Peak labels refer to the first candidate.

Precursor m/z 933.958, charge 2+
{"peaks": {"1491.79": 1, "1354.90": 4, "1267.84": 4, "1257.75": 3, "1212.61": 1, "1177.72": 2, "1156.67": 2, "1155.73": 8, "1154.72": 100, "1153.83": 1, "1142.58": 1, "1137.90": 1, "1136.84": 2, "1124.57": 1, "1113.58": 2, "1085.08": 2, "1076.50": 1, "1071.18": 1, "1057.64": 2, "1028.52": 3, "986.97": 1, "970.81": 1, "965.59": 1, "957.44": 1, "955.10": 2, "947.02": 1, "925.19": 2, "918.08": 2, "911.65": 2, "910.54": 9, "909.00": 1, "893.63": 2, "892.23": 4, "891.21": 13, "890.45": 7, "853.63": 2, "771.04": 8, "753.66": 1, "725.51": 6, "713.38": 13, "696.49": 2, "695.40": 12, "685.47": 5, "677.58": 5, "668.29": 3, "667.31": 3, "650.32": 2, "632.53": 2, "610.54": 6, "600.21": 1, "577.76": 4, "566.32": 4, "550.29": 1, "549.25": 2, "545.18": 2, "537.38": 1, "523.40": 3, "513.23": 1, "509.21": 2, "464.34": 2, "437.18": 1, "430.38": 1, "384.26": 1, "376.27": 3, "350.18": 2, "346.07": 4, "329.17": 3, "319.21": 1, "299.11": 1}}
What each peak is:
376.27 y1
523.40 y2
610.54 y3
685.47 a6
695.40 b6-H2O
696.49 b6-H2O 13C
713.38 b6
725.51 y4
771.04 y12²⁺
853.63 y5
910.54 y6
911.65 y6 13C
1057.64 y7
1142.58 b10
1154.72 y8
1155.73 y8 13C
1257.75 b11
1267.84 y9
1354.90 y10
Top candidate: YYGESLPFGQDSFK[TMT6plex]
ID confidence: high, 99%
Other possibilities: none in contention
Formula: C85[13C]4H124N17[15N]O26
Bonds covered: 11 of 13
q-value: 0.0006
Protein: Lysosomal Pro-X carboxypeptidase (Prcp, Q7TMR0)
Position in protein: 122-135
Organism: Mus musculus
Neutral mass: 1865.901 Da
Stretches of unproven order: G3-E4

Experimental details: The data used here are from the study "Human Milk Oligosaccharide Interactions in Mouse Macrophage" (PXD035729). Source organism: Mus musculus. Experimental condition: strain: RAW 264.7; material: macrophage cells; extract: streptavidin enrichment of probe-crosslinked proteins. Digested with trypsin. Fragmentation was done with CID. The fragment scans are low resolution (about ±0.5 m/z).